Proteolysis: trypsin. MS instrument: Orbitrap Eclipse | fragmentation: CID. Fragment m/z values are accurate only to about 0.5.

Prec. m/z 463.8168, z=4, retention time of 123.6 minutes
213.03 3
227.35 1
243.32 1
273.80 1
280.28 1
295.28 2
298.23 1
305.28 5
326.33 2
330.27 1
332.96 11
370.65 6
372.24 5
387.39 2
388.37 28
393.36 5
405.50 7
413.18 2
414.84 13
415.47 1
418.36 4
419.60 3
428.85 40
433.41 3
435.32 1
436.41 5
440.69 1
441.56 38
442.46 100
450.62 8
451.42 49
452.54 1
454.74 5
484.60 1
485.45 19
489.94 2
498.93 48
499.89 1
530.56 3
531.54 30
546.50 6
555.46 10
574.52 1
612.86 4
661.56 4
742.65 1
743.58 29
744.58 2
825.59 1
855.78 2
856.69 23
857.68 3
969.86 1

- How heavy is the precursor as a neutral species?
  First m/z − 1.00728, then × 4: 1851.238 Da.

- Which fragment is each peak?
    451.42 y(1) +K[TMTpro]
  442.46 y(2)²⁺ +K[TMTpro]
  498.93 y(3)²⁺ +L
  555.46 y(4)²⁺ +I
  661.56 y(6)²⁺ +PD
  441.56 y(6)³⁺
  418.36 b(1) +[TMTpro]-I
  531.54 b(2) +L
  743.58 b(4) +PD
  372.24 b(4)²⁺
  856.69 b(5) +I
  428.85 b(5)²⁺
  485.45 b(6)²⁺ +L
  433.41 y(1)-H2O
  452.54 y(1)+i
  744.58 b(4)+i
  857.68 b(5)+i

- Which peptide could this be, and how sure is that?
  #1 [TMTpro]-ILPDILK[TMTpro]K[TMTpro]	secure, 99%

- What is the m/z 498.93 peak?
  m/z 498.93 corresponds to y(3)²⁺, i.e. the last 3 residues (LKK), charge 2+.

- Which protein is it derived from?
  Cystathionine beta-synthase (CBS, P35520), residues 76 to 83.

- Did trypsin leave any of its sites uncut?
  Count: 1. Location: after K7.

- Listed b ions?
  b1, b2, b4, b5 and b6.